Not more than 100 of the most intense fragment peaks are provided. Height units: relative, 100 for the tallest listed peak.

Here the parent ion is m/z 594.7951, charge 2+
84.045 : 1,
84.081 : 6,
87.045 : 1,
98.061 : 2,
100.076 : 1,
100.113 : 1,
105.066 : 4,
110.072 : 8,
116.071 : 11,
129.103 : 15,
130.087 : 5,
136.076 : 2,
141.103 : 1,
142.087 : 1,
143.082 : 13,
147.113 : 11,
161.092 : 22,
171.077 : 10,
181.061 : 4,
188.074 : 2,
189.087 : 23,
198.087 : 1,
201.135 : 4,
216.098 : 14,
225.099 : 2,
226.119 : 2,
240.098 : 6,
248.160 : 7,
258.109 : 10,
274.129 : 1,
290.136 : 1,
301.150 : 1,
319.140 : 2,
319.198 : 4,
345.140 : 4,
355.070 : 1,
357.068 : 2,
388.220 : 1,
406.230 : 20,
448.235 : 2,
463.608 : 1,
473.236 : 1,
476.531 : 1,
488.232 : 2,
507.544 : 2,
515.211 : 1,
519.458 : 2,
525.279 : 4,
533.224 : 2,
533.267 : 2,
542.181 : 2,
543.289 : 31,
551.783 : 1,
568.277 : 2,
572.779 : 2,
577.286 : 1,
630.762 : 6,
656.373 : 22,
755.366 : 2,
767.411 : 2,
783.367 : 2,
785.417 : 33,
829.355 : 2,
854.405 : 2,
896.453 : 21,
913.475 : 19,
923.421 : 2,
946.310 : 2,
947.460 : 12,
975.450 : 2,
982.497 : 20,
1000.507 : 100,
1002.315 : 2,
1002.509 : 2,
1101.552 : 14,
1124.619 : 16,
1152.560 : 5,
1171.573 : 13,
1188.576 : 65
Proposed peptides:
#1 STSQEIHSATK: very high
PTMs: none
Calculated mass: 1187.5782 Da
Precursor error: -2.2 ppm
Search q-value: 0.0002
From protein: Mucin-16 (MUC16, Q8WXI7)
Protein's organism: Homo sapiens
Order taken from the database: none
Fragment matches: 84.045 is imm E-18, 84.081 is imm K-17, 110.072 is imm H, 129.103 is y1-18, 130.087 is y1-17, 147.113 is y1, 161.092 is a2, 171.077 is b2-18, 189.087 is b2, 198.087 is int. SQ-18, 216.098 is int. SQ, 225.099 is int. HS, 248.160 is y2, 258.109 is b3-18, 319.198 is y3, 345.140 is int. SQE, 388.220 is y4-18, 406.230 is y4, 448.235 is y8-18^2, 515.211 is b5-18, 525.279 is y5-18, 533.224 is b5, 543.289 is y5, 656.373 is y6, 755.366 is a7, 767.411 is y7-18, 783.367 is b7, 785.417 is y7, 896.453 is y8-17, 913.475 is y8, 923.421 is b9-18, 982.497 is y9-18, 1000.507 is y9, 1101.552 is y10

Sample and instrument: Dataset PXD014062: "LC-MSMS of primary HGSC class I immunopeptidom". The sample is from Homo sapiens. Tumor homogenized in CHAPS lysis buffer; MHC class I peptides immunoprecipitated with W6/32 antibody beads, dried; nano-LC C18 56-min gradient on Q Exactive HF, data-dependent top-20 MS/MS. Conditions of this sample: material: ovarian tumor tissue; clinical group: high-grade serous ovarian carcinoma; extract: MHC class I immunoprecipitated peptides (W6/32). The peptides were not produced by a protease digestion step. Acquisition was done on Q Exactive HF.